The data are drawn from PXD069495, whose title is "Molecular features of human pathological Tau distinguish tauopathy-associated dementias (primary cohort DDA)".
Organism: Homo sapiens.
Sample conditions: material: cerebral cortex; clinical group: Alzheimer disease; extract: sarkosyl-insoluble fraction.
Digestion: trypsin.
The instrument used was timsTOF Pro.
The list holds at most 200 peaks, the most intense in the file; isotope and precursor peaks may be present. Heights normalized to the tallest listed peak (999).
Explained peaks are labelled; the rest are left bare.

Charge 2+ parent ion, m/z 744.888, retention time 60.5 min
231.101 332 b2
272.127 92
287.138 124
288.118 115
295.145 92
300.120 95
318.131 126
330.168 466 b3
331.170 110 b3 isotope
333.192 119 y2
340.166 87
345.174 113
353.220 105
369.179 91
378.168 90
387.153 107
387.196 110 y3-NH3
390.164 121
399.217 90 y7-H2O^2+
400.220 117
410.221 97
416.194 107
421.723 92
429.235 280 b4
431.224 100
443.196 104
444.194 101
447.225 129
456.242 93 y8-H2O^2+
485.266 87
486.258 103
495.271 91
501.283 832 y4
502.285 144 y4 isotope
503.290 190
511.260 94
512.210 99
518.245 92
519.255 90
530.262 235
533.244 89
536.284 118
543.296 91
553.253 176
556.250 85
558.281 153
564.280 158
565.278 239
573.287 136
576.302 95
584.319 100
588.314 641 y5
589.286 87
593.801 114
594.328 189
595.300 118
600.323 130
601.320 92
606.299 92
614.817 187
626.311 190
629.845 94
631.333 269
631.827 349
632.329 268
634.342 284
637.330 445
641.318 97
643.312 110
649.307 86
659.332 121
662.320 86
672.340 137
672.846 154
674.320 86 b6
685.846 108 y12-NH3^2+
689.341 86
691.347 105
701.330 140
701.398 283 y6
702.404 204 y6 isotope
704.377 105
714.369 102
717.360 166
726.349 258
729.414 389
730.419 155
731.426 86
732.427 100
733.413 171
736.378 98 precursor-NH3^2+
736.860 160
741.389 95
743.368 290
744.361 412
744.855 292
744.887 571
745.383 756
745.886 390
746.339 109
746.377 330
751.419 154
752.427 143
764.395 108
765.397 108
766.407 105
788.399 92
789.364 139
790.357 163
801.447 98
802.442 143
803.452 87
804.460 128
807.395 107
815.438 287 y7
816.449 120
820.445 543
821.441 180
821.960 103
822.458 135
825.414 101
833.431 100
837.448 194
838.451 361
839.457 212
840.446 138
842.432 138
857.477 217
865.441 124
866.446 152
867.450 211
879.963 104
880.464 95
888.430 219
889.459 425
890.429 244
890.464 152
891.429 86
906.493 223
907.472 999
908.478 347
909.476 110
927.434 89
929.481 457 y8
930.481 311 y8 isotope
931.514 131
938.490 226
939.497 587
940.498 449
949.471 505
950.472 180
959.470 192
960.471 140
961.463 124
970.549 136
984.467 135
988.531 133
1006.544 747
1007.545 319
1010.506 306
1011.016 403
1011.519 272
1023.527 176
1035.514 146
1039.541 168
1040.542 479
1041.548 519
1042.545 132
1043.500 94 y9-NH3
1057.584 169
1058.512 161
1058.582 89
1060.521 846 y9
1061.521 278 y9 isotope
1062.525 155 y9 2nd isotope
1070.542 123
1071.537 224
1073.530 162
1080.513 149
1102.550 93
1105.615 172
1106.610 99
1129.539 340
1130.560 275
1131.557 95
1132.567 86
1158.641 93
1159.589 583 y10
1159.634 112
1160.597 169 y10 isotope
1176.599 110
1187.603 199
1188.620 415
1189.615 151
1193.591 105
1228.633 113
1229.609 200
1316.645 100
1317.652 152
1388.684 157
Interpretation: TEVVMNNLSPAWK (almost certain)
PTMs: none
Calculated monoisotopic mass: 1487.7442 Da
Bond coverage: 9 of 12
Order not shown by the fragments: T1-E2, P10-A11, W12-K13